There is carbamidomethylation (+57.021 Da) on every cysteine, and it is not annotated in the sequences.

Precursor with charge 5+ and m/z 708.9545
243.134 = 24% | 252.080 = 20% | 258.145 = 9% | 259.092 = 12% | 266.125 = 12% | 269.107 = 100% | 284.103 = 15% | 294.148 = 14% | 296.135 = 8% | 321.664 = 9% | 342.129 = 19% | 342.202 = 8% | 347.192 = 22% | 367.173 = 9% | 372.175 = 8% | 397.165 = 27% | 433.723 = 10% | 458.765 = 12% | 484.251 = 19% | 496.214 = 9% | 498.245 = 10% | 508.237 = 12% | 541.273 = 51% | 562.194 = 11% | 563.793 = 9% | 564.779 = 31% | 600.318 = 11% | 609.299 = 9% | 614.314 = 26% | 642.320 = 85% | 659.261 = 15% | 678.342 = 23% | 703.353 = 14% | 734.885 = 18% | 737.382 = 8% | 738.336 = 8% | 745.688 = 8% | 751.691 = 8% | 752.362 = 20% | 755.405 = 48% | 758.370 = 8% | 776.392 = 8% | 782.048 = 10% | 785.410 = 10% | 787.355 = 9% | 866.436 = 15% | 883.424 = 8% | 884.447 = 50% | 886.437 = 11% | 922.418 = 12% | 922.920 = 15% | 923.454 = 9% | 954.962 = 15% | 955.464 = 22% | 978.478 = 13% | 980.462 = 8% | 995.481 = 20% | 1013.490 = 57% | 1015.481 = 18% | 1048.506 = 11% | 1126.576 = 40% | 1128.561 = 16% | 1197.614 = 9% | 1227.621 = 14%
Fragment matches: b2+ = 269.11 | y6+ = 642.32 | y9+ = 1013.49 | y5+ = 541.27 | y8+ = 884.45 | y7+ = 755.41 | y10+ = 1126.58 | b9++ = 564.78 | b3+ = 397.17 | b10++ = 614.31 | int EL = 243.13 | b11++ = 678.34 | y3+ = 347.19 | y9-H2O+ = 995.48 | int PED = 342.13 | y4+ = 484.25 | b12++ = 734.89 | b9+ = 1128.56 | y17++ M+1 = 922.92 | y8-H2O+ = 866.44 | b5+ = 659.26 | b10+ = 1227.62 | y17++ = 922.42 | int HQ = 266.13 | b8++ = 508.24 | int EE = 259.09 | y8-H2O++ = 433.72 | b13++ = 785.41 | y9-H2O++ = 498.25 | b20+++ = 782.05 | y2-H2O+ = 258.15 | y11+ = 1197.61 | int TGHA = 367.17 | y6++ = 321.66 | y10++ = 563.79 | b6+ = 787.36 | b19+++ = 758.37 | int TGH = 296.14 | int LEE = 372.18 | int VEL = 342.20
Match: MHQFDKVELVQITKPEDSM(ox)AALEELTGHAEK (almost certain, 99%)
PTMs: oxidation on M19
Error: +2.4 ppm
Matched intensity: 76%
Cleavages seen: 21 of 30
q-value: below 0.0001
Taxon: Aliivibrio salmonicida
Neutral mass: 3539.736 Da

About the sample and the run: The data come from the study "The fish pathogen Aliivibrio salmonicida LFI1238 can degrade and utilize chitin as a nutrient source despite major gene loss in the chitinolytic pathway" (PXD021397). Origin (species): Aliivibrio salmonicida LFI1238. enzyme=trypsin. The instrument was Q Exactive, and the fragmentation method was HCD.